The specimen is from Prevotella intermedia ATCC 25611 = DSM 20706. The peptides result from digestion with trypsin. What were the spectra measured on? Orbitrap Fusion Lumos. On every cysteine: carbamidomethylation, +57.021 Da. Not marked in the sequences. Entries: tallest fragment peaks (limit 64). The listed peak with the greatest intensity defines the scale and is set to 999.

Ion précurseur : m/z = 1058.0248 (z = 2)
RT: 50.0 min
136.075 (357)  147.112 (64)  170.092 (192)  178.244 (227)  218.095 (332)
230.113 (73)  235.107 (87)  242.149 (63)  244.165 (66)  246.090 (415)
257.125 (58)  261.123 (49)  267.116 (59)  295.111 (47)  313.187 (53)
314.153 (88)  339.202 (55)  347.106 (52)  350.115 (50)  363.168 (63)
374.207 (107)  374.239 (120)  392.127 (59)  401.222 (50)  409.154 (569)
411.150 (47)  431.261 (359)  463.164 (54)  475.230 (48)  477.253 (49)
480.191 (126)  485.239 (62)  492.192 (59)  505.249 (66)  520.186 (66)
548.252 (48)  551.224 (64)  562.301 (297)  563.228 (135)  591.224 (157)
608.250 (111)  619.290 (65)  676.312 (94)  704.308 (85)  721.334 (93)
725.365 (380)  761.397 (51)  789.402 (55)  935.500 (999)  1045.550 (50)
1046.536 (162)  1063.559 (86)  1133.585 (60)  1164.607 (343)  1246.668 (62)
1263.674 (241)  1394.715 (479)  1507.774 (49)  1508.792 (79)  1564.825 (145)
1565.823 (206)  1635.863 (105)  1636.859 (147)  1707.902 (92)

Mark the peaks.
147.112,y1
374.239,y4
431.261,y5
562.301,y6
725.365,y7
935.500,y9
1063.559,y10
1164.607,y11
1263.674,y12
1394.715,y13
1564.825,y15
1635.863,y16
246.090,b2
409.154,b3
480.191,b4
551.224,b5
608.250,b6
721.334,b7
1046.536,y10-NH3
392.127,b3-NH3
463.164,b4-NH3
591.224,b6-NH3
704.308,b7-NH3
218.095,a2
230.113,internal TQ
235.107,internal YA
242.149,internal AGI
267.116,internal MY-CO
295.111,internal MY
313.187,internal AAGI
339.202,internal QPI
363.168,internal YAAG
374.207,internal PIY
401.222,internal GIMV
505.249,internal PIYM
619.290,internal PIYMGG
136.075,Y immonium
1565.823,y15 isotope
1636.859,y16 isotope

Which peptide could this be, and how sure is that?
1) NMYAAGIMVTQPIYMGGGIK | 0.99

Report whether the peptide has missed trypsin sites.
No missed cleavages.

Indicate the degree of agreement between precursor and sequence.
The error is -0.6 ppm, given a calculated m/z of 1058.0254.